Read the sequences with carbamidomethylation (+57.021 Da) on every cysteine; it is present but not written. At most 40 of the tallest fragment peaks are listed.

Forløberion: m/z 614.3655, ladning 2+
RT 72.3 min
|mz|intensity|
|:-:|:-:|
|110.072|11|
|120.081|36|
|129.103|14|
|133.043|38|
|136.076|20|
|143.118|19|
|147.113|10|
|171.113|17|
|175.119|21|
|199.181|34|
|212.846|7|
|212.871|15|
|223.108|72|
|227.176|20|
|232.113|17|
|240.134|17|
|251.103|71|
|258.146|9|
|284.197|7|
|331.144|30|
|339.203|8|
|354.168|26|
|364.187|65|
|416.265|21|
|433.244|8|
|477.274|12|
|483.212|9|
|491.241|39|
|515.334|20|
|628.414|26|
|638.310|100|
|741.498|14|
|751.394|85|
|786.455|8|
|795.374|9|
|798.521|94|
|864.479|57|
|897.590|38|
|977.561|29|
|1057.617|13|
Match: GLCVGLLVGLAR
Estimated probability: 0.99
Other contenders: n/a
PTMs: only the fixed ones
Monoisotopic mass: 1226.7169 Da
Intensity explained: 31%
Bond coverage: 8 of 11
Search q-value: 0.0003
Organism: Danio rerio
Measured neutral mass: 1226.716 Da
Order taken from the database: G1-L2, G9-A11
Annotation: 175.12 is y1 | 416.27 is y4 | 515.33 is y5 | 628.41 is y6 | 741.50 is y7 | 798.52 is y8 | 897.59 is y9 | 1057.62 is y10 | 171.11 is b2 | 331.14 is b3 | 143.12 is a2 | 284.20 is internal GLL | 133.04 is C(cam) immonium

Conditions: The sample was taken from Danio rerio. Recorded for this sample: material: gastrointestinal tract. Digest: trypsin. Precursors were fragmented using HCD; instrument: Q Exactive HF.